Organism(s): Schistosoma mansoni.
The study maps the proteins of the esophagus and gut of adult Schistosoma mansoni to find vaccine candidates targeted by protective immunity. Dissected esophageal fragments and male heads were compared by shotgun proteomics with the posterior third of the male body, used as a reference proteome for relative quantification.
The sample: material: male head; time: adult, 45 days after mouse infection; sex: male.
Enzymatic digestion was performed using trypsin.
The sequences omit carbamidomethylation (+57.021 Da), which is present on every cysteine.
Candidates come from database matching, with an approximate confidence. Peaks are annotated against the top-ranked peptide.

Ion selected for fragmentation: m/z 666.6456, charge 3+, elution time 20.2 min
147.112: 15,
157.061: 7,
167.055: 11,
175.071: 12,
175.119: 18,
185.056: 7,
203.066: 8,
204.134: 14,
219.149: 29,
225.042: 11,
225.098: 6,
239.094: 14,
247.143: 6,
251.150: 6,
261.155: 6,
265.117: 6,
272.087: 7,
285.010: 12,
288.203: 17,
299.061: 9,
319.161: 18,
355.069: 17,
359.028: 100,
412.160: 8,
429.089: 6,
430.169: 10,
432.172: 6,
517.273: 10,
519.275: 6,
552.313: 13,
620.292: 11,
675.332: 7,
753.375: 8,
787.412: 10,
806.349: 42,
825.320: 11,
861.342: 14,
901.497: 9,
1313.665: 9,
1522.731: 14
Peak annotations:
147.112  y1 +K
204.134  y2 +G
319.161  y3 +D
519.275  y5 +TV
1522.731  y14
203.066  b2 +DS
185.056  b2-H2O
272.087  b3-H2O
175.071  a2
ID: DSSSVDAAQNNRPHTVDGK
Estimated probability: 0.90
Elemental formula: C79H128N28O33 | Share of listed intensity explained: 18% | Backbone bonds with an ion: 6 of 18 | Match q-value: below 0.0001 | Protein match: Putative heterogeneous nuclear ribonucleoprotein (A0A3Q0KF16) | Residues: 64-82 | Protein's organism: Schistosoma mansoni | Observed mass: 1996.915 Da